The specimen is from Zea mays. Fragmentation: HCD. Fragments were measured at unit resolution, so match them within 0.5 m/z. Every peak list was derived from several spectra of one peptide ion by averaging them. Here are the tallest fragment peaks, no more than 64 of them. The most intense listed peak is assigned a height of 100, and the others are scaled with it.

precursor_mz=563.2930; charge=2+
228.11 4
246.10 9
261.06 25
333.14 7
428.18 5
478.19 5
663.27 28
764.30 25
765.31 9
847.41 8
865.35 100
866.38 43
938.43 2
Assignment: FITTADGSSVK (99%)
Modifications: none; Molecular formula: C49H80N12O18; Calculated monoisotopic mass: 1124.5714 Da; Backbone bonds with an ion: 5 of 10; Residues whose order the peaks leave open: F1-I2, A5-S8, V10-K11
What each peak is:
y2-H2O	228.11
y2	246.10
b2	261.06
y3	333.14
y7	663.27
y8	764.30
y8 13C	765.31
y9-H2O	847.41
y9	865.35
y9 13C	866.38